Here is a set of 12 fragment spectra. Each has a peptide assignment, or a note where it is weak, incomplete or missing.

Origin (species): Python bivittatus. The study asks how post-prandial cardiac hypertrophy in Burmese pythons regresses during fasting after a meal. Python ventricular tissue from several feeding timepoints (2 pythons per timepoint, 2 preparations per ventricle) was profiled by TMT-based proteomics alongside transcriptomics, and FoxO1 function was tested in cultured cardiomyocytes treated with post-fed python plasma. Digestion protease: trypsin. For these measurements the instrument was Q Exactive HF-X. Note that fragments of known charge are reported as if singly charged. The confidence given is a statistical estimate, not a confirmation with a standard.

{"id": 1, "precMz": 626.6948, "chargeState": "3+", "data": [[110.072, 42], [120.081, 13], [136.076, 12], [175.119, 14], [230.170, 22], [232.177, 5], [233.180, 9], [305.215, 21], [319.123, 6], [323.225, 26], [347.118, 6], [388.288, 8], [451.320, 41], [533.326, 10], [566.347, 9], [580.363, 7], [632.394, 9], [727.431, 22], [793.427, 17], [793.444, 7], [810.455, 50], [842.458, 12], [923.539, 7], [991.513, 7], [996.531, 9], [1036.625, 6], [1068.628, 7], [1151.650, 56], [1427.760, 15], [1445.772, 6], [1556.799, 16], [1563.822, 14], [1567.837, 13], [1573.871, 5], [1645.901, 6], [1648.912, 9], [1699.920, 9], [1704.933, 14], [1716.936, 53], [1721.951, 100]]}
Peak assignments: -
Rank 1: no reliable match

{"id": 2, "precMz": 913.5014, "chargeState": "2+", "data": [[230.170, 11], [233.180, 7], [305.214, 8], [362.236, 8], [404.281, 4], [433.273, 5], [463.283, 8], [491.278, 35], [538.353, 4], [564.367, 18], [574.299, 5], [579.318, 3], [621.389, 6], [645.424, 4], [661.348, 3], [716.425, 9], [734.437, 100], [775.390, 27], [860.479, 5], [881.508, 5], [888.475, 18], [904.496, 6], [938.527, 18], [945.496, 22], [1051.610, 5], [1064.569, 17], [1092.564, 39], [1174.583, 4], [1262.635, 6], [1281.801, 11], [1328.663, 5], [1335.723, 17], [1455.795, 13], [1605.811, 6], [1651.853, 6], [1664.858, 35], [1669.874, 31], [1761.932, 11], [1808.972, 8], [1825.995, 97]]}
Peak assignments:
- 734.437: y4
- 1825.995: prec
- 1092.564: b8
- 491.278: b2
- 775.390: b5
- 945.496: b7
- 888.475: b6
- 938.527: y6
- 564.367: y2
- 1335.723: y10
- 1064.569: a8
- 716.425: y4-H2O
- 463.283: a2
- 305.214: tag ion
- 362.236: b1
- 1262.635: b10
- 904.496: prec-H2O 2+
- 621.389: y3
- 1051.610: y7
- 860.479: a6
- 881.508: y5
- 661.348: b4
Rank 1: [TMTpro]-GEP[Oxidation]GNIGFP[Oxidation]GP[Oxidation]K[TMTpro] (75%)

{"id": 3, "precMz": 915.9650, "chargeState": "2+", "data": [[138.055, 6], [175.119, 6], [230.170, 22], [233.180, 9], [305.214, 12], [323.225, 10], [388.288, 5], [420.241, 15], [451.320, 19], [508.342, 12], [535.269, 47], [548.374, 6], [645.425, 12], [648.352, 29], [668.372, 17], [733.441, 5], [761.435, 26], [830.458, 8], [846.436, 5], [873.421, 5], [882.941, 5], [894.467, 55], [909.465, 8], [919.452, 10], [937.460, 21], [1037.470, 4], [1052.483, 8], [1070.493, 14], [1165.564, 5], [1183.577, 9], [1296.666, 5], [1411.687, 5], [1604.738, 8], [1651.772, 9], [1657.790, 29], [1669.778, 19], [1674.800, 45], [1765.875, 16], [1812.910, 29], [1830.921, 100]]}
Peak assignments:
- 1830.921: prec
- 535.269: b2
- 648.352: b3
- 761.435: b4
- 451.320: y1
- 668.372: y3
- 420.241: b1
- 1070.493: y6
- 508.342: y2
- 305.214: tag ion
- 1183.577: y7
- 1052.483: y6-H2O
- 1165.564: y7-H2O
- 1296.666: y8
- 733.441: a4
- 1411.687: y9
Rank 1: [TMTpro]-DDILC[Carbamidomethyl]P[Oxidation]EC[Carbamidomethyl]GK[TMTpro] (55%)

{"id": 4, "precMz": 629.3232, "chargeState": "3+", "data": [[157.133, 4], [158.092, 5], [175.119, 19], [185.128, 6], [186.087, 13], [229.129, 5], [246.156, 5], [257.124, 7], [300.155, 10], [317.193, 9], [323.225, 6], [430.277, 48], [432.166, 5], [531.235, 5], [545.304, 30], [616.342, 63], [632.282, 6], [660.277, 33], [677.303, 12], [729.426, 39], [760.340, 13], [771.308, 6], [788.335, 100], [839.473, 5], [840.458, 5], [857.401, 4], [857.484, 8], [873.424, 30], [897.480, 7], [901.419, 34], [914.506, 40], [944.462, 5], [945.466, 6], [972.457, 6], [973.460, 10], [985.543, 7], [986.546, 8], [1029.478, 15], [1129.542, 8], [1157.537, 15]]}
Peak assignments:
- 788.335: b6
- 616.342: y6
- 430.277: y4
- 914.506: y9
- 729.426: y7
- 901.419: b7
- 660.277: b5
- 545.304: y5
- 873.424: a7
- 175.119: y1
- 1029.478: b9
- 1157.537: b10
- 186.087: internal-GQ
- 760.340: a6
- 300.155: internal-LAD
- 317.193: y3
- 986.546: y10 13C
- 1129.542: a10
- 857.484: y8
- 897.480: y9-NH3
- 985.543: y10
- 257.124: internal-AGQ
- 185.128: internal-LA
- 972.457: b8
- 632.282: a5
- 771.308: b6-NH3
- 158.092: y1-NH3
- 246.156: y2
- 840.458: y8-NH3
- 531.235: b4
- 229.129: y2-NH3
- 432.166: b3
- 839.473: y8-H2O
- 944.462: a8
- 157.133: internal-LA-CO
Rank 1: C[Carbamidomethyl]DRVEQLAGQLADLAAR (99%)
Modified residues: carbamidomethylation on C1
Formula: C77H132N26O27S
Bonds covered: 14 of 16
Source protein: Vinculin (VCL, A0A9F2N7E9)
Protein positions: 545-561
Species: Python bivittatus
Residues whose order the peaks leave open: C1-R3

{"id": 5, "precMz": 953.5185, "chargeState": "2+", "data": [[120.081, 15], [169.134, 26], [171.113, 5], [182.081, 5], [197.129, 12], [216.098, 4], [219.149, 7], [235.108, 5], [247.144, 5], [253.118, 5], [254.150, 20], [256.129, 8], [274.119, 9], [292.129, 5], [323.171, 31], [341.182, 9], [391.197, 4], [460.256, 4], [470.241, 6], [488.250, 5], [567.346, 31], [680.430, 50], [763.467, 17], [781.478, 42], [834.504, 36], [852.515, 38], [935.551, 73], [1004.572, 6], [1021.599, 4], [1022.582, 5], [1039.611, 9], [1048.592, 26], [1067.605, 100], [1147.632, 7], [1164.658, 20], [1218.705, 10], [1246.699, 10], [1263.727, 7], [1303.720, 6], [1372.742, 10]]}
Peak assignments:
- 1067.605: b7
- 935.551: b6-H2O
- 680.430: b3
- 781.478: b4
- 852.515: b5
- 834.504: b5-H2O
- 567.346: b2
- 169.134: internal-PV-CO
- 1164.658: b8
- 254.150: internal-PVG
- 763.467: b4-H2O
- 120.081: imm F
- 197.129: internal-PV
- 1246.699: b9-NH3
- 274.119: internal-GSF-H2O
- 1039.611: a7
- 341.182: internal-PVGS
- 1263.727: b9
- 1147.632: b8-NH3
- 219.149: internal-FV-CO
- 1303.720: b10-NH3
- 292.129: internal-GSF
- 235.108: y2-H2O
- 253.118: y2
- 488.250: internal-PVGSF
- 171.113: internal-VA
- 182.081: y1
- 247.144: internal-FV
- 391.197: internal-VGSF
- 216.098: internal-TN
Rank 1: [TMTpro]-YVITATNPVGSFVAY (99%)
Modified residues: a TMTpro tag on the N-terminus
Formula: C84[13C]7H137N17[15N]2O25
Bonds covered: 9 of 14
Source protein: Titin (TTN, A0A9F5I8Y1)
Protein positions: 17567-17581
Species: Python bivittatus
Termini: one end was not made by the enzyme
Residues whose order the peaks leave open: Y1-V2, T6-N7, G10-V13

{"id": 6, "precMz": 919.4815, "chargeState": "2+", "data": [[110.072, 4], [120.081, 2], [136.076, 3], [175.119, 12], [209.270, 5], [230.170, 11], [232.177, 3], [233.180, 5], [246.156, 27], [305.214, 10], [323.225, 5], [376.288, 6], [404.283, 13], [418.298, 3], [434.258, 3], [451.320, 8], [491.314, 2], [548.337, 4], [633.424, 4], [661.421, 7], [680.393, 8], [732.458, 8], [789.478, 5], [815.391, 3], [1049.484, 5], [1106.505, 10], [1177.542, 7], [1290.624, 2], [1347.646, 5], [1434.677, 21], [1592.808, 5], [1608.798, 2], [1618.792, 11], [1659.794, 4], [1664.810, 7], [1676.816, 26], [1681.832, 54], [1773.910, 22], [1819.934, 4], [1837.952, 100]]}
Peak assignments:
- 1837.952: prec
- 246.156: y2
- 1434.677: y14
- 404.283: b1
- 175.119: y1
- 305.214: tag ion
- 1106.505: y10
- 732.458: b5
- 1177.542: y11
- 661.421: b4
- 376.288: a1
- 789.478: b6
- 1592.808: b13
- 1347.646: y13
- 1049.484: y9
- 548.337: b3
- 633.424: a4
- 120.081: imm F
- 491.314: b2
- 1290.624: y12
Rank 1: [TMTpro]-VSGLAGPFGC[Carbamidomethyl]LNN[Deamidated]AR (95%)
Modified residues: a TMTpro tag on the N-terminus, carbamidomethylation on C10 and deamidation on N13
Formula: C73[13C]7H129N21[15N]2O24S
Bonds covered: 8 of 14
Source protein: Glutaryl-CoA dehydrogenase, mitochondrial-like (LOC103064425, A0A9F2RFM4)
Protein positions: 189-203
Species: Python bivittatus
Residues whose order the peaks leave open: P7-N13

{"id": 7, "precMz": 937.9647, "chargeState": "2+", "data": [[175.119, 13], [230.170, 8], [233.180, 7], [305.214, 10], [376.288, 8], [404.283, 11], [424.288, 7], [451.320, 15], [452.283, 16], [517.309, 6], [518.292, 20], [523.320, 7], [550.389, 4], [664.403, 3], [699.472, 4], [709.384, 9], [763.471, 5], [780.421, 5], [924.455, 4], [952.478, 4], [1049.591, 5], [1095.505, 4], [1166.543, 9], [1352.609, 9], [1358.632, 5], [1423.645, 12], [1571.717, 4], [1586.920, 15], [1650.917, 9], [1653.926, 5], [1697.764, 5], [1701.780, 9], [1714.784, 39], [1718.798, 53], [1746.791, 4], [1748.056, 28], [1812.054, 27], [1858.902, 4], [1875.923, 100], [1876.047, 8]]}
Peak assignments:
- 452.283: b1
- 175.119: y1
- 1423.645: y13
- 305.214: tag ion
- 1166.543: y10
- 709.384: b4
- 1352.609: y12
- 523.320: b2
- 424.288: a1
- 517.309: y4
- 780.421: b5
- 1095.505: y9
- 952.478: b7
Rank 1: [TMTpro]-FAGEAGN[Deamidated]YQDTIQR (50%); or [TMTpro]-FAGEAGNYQ[Deamidated]DTIQR (30%); or [TMTpro]-FAGEAGNYQDTIQ[Deamidated]R (15%)
The site of the modification is ambiguous.
Source protein: Desmin (DES, A0A9F2KTA2)
Protein positions: 345-358
Species: Python bivittatus

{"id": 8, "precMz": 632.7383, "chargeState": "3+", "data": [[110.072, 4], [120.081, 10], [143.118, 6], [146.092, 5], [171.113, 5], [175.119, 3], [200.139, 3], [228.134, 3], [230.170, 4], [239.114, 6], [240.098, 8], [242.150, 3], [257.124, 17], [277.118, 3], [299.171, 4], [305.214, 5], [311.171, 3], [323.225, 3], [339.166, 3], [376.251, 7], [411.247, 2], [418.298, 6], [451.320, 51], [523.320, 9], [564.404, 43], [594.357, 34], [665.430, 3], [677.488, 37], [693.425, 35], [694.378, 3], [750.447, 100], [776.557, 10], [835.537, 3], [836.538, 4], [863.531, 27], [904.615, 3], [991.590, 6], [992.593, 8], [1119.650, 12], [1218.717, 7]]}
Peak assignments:
- 750.447: b5
- 451.320: y1
- 564.404: y2
- 677.488: y3
- 693.425: b4
- 594.357: b3
- 863.531: b6
- 257.124: internal-QQ
- 1119.650: b8
- 776.557: y4
- 120.081: imm F
- 523.320: b2
- 992.593: b7 13C
- 376.251: b1
- 1218.717: b9
- 143.118: internal-AV-CO
- 991.590: b7
- 171.113: internal-AV
- 305.214: tag ion
- 299.171: internal-GIQ
- 836.538: a6 13C
- 904.615: y5
- 242.150: internal-IQ
- 835.537: a6
- 200.139: internal-QV-CO
- 665.430: a4
- 228.134: internal-QV
Rank 1: [TMTpro]-AFAVGIQQVLLK[TMTpro] at M+1 (99%)
Modified residues: a TMTpro tag on the N-terminus and a TMTpro tag on K12
Formula: C77[13C]14H153N17[15N]4O21
Bonds covered: 11 of 11
Source protein: Importin-7 isoform X1 (IPO7, A0A9F2NGJ9)
Protein positions: 319-330
Species: Python bivittatus
Residues whose order the peaks leave open: none

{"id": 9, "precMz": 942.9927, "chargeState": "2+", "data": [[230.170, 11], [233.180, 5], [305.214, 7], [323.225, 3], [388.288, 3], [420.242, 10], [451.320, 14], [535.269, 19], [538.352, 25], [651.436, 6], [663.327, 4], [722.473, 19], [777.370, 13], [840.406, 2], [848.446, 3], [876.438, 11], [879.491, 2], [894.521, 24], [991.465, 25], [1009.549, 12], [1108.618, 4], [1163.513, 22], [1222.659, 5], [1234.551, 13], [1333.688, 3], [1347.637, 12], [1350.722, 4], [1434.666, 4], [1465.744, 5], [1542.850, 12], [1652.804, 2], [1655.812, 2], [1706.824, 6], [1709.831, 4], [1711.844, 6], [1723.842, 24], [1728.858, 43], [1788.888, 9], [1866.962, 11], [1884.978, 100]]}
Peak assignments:
- 1884.978: prec
- 538.352: y2
- 991.465: b6
- 894.521: y6
- 1163.513: b8
- 535.269: b2
- 722.473: y4
- 451.320: y1
- 777.370: b4
- 1234.551: b9
- 1347.637: b10
- 1009.549: y7
- 876.438: b5
- 420.242: b1
- 305.214: tag ion
- 651.436: y3
- 1222.659: y9
- 1465.744: y11
- 663.327: b3
- 1350.722: y10
- 1108.618: y8
- 1434.666: b11
- 848.446: a5
- 1333.688: y10-NH3
Rank 1: [TMTpro]-DDQNVN[Deamidated]GDAISK[TMTpro] (99%)
Modified residues: a TMTpro tag on the N-terminus, deamidation on N6 and a TMTpro tag on K12
Formula: C66[13C]14H131N17[15N]4O30
Bonds covered: 10 of 11
Source protein: Transducin beta-like protein 2 (TBL2, A0A9F2QY12)
Protein positions: 50-61
Species: Python bivittatus
Residues whose order the peaks leave open: G7-D8

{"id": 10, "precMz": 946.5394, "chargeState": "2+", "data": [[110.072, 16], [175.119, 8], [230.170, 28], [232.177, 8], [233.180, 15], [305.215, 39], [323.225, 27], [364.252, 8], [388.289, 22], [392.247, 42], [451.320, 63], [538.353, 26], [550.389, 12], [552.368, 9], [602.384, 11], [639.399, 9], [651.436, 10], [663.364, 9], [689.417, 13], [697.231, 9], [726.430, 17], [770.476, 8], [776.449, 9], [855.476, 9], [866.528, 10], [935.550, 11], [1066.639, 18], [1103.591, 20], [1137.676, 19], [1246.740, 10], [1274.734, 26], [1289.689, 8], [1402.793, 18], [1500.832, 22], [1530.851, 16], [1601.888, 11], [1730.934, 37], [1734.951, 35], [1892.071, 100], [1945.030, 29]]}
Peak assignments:
- 451.320: y1
- 392.247: b1
- 305.215: tag ion
- 1103.591: y7
- 726.430: y4
- 689.417: b4
- 602.384: b3
- 935.550: b6
- 855.476: y5
- 639.399: y3
- 552.368: y2
- 1289.689: y9
- 364.252: a1
- 770.476: b5-H2O
Rank 1: [TMTpro]-SPLSVFTESSTK[TMTpro] at M+1 (99%)
Modified residues: a TMTpro tag on the N-terminus and a TMTpro tag on K12
Formula: C72[13C]14H141N15[15N]4O27
Bonds covered: 10 of 11
Source protein: Disabled homolog 2 isoform X1 (DAB2, A0A9F2RAD5)
Protein positions: 386-397
Species: Python bivittatus
Residues whose order the peaks leave open: P2-L3

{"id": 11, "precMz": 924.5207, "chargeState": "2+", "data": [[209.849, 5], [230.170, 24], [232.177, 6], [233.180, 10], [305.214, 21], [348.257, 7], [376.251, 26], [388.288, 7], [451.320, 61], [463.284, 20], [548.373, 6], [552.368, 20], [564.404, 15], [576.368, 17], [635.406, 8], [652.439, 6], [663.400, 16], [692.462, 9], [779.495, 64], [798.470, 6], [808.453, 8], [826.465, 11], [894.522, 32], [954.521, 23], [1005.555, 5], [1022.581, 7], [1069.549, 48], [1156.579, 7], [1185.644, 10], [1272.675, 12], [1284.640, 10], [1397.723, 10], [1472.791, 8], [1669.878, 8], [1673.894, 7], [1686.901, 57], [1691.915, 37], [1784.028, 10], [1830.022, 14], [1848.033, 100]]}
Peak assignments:
- 1848.033: prec
- 779.495: y4
- 451.320: y1
- 1069.549: b7
- 894.522: y5
- 376.251: b1
- 954.521: b6
- 305.214: tag ion
- 463.284: b2
- 576.368: b3
- 663.400: b4
- 564.404: y2
- 1272.675: y8
- 826.465: b5
- 1284.640: b9
- 1185.644: y7
- 1397.723: b10
- 692.462: y3
- 1472.791: y10
- 635.406: a4
- 808.453: b5-H2O
- 1022.581: y6
- 348.257: a1
- 1156.579: b8
- 548.373: a3
- 798.470: a5
- 1005.555: y6-NH3
Rank 1: [TMTpro]-ASLSYQN[Deamidated]SQLK[TMTpro] (99%)
Modified residues: a TMTpro tag on the N-terminus, deamidation on N7 and a TMTpro tag on K11
Formula: C69[13C]14H136N16[15N]4O26
Bonds covered: 10 of 10
Source protein: Apolipoprotein B-100 (APOB, A0A9F3QUS3)
Protein positions: 1537-1547
Species: Python bivittatus
Residues whose order the peaks leave open: none

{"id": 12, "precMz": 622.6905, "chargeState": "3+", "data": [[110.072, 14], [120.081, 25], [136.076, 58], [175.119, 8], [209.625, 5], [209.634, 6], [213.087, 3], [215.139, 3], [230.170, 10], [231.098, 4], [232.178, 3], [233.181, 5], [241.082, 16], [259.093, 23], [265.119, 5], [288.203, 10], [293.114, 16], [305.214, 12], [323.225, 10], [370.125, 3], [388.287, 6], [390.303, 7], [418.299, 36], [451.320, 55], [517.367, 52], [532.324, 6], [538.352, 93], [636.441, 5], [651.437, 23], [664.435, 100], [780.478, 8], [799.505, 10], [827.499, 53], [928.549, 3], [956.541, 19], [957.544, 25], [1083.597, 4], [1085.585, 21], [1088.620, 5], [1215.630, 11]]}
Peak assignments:
- 664.435: b3
- 538.352: y2
- 136.076: imm Y
- 451.320: y1
- 827.499: b4
- 517.367: b2
- 418.299: b1
- 120.081: imm F
- 957.544: b5 13C
- 259.093: internal-EE
- 651.437: y3
- 1085.585: b6
- 956.541: b5
- 241.082: internal-EE-H2O
- 293.114: internal-YE
- 305.214: tag ion
- 799.505: a4
- 780.478: y4
- 390.303: a1
- 265.119: internal-YE-CO
- 636.441: a3
- 231.098: internal-EE-CO
- 928.549: a5
Rank 1: [TMTpro]-IVFYEEELSK[TMTpro] at M+1 (99%)
Modified residues: a TMTpro tag on the N-terminus and a TMTpro tag on K10
Formula: C75[13C]14H139N13[15N]4O25
Bonds covered: 9 of 9
Source protein: Serine/threonine-protein kinase MRCK alpha (CDC42BPA, A0A9F2QZI7)
Protein positions: 488-497
Species: Python bivittatus
Residues whose order the peaks leave open: none